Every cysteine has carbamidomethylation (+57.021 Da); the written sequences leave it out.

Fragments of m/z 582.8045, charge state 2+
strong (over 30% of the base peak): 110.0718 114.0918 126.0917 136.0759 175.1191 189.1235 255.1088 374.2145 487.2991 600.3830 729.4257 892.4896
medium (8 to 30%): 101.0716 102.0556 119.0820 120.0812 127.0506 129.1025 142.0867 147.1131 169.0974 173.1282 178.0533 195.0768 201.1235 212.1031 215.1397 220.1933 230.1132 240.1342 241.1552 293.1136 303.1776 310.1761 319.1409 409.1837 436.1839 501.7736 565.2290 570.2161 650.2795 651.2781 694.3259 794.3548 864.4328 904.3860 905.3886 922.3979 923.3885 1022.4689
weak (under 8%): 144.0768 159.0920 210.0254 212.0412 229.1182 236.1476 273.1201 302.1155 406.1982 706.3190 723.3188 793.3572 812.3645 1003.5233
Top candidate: [Carbamyl]-TQYELIAQR - fairly confident, 90%
Modifications: carbamylation on the N-terminus
Share of listed intensity explained: 43%
Backbone bonds with an ion: 7 of 8
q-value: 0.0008
Protein: Keratin, type II cytoskeletal 1b (KRT77, Q7Z794)
Precursor neutral mass: 1163.594 Da
Order not shown by the fragments: T1-Q2
What each peak is: 101.0716 imm(Q) | 102.0556 imm(E) | 136.0759 imm(Y) | 175.1191 y1 | 255.1088 b2-H2O | 273.1201 b2 | 303.1776 y2 | 374.2145 y3 | 406.1982 YEL internal | 436.1839 b3 | 487.2991 y4 | 501.7736 y8-H2O++ | 565.2290 b4 | 600.3830 y5 | 729.4257 y6 | 892.4896 y7 | 1003.5233 y8-NH3

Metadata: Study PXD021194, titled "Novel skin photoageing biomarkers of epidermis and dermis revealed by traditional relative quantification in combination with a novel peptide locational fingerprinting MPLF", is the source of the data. The specimen is from Homo sapiens. The sample: material: skin epidermis. Protein cleavage by trypsin. Which instrument and fragmentation? Q Exactive and HCD.